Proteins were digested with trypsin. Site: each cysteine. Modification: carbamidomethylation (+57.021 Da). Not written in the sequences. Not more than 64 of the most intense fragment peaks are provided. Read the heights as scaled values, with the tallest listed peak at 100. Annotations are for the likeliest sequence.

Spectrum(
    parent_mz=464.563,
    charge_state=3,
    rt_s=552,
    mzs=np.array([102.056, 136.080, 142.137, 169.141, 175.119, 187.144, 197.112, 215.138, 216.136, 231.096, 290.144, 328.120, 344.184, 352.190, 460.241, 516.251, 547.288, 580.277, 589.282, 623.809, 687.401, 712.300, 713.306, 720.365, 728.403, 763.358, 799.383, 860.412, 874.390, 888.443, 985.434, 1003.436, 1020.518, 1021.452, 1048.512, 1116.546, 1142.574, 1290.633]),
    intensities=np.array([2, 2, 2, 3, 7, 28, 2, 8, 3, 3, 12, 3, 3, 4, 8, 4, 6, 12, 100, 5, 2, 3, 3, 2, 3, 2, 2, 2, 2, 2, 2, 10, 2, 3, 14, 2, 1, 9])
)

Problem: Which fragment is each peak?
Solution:
y9 2+ 589.282
a2 187.144
y8 1048.512
y9-H2O 2+ 580.277
y2 290.144
y10 1290.633
y7 2+ 460.241
b2 215.138
y1 175.119
y4 547.288
y5 2+ 352.190
y8-NH3 2+ 516.251
b3 344.184
immonium E 102.056

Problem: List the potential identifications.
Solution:
* TIEESERKEDR	0.99